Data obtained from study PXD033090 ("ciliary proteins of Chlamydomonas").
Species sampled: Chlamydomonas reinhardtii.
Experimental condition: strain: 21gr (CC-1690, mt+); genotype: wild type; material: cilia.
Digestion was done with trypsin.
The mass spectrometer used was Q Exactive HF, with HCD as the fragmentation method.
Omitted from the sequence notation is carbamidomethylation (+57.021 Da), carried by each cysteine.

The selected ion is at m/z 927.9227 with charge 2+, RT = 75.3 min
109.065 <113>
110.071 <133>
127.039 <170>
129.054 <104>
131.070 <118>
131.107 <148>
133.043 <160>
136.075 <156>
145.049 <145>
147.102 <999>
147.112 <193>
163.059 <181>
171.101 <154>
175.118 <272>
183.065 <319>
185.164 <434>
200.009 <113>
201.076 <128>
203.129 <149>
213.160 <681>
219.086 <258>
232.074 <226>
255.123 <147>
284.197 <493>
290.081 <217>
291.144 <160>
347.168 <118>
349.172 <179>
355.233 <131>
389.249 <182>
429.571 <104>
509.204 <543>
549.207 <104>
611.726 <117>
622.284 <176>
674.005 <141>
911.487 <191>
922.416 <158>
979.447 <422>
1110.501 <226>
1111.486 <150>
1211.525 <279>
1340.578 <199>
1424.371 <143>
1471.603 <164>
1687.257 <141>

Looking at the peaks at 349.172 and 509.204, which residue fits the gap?
The match is cysteine (C) with carbamidomethylation: gap 160.032, residue mass 160.031.

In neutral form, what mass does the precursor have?
First m/z − 1.00728, then × 2: 1853.831 Da.

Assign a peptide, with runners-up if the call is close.
- VLAACETMGGATAICSDK (0.99)

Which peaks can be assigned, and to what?
- 133.043: Imm-C(cam)
- 147.112: y1
- 185.164: a2
- 213.160: b2
- 232.074: internal AC
- 284.197: b3
- 290.081: internal CE
- 349.172: y3
- 355.233: b4
- 509.204: y4
- 622.284: y5
- 922.416: y9
- 979.447: y10
- 1110.501: y11
- 1211.525: y12
- 1340.578: y13